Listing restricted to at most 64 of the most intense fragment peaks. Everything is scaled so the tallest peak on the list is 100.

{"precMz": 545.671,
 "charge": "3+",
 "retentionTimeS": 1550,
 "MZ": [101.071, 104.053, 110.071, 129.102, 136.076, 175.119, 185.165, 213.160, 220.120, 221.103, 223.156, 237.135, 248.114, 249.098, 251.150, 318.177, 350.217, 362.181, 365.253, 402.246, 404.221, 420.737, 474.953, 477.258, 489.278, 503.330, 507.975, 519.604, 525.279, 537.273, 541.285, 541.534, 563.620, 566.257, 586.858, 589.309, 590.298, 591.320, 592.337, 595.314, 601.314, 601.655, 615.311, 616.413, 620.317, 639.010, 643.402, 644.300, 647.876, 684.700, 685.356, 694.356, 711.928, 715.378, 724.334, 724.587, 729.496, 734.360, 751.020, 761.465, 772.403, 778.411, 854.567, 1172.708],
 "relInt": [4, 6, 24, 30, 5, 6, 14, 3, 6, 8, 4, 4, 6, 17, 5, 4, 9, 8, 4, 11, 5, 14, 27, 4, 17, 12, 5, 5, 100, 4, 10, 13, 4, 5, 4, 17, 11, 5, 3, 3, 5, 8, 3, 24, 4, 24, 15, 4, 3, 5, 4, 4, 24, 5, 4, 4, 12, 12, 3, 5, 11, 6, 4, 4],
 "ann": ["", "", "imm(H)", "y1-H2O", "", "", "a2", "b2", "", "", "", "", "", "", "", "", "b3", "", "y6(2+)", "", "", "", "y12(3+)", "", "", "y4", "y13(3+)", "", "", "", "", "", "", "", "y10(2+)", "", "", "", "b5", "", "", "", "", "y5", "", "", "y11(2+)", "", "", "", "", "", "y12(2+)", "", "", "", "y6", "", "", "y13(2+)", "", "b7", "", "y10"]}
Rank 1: IVHLEADKLISRLK [confident]
PTMs: none; Molecular formula: C74H131N21O20; Monoisotopic mass: 1633.9879 Da; Bonds covered: 9 of 13; Protein match: ATPase AAA-2 domain protein (Amuc_0059, B2ULB6); Protein positions: 752-765; Organism: Akkermansia muciniphila; Precursor neutral mass: 1633.991 Da
Likely interfering peptide: QHLLDLRDRALDNMSGVAR (4+, m/z 545.79): y1 175.119, y4 402.246, y5 489.278, y6 620.317, y7 734.360

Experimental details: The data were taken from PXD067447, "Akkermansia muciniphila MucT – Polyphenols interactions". The analysed material came from Akkermansia muciniphila ATCC BAA-835. Sample details: strain: MucT (ATCC BAA-835); material: cells; medium: basal medium; treatment: vehicle control; time: 21 h. The peptides result from digestion with trypsin. Mass spectrometer Orbitrap Exploris 480, fragmentation HCD.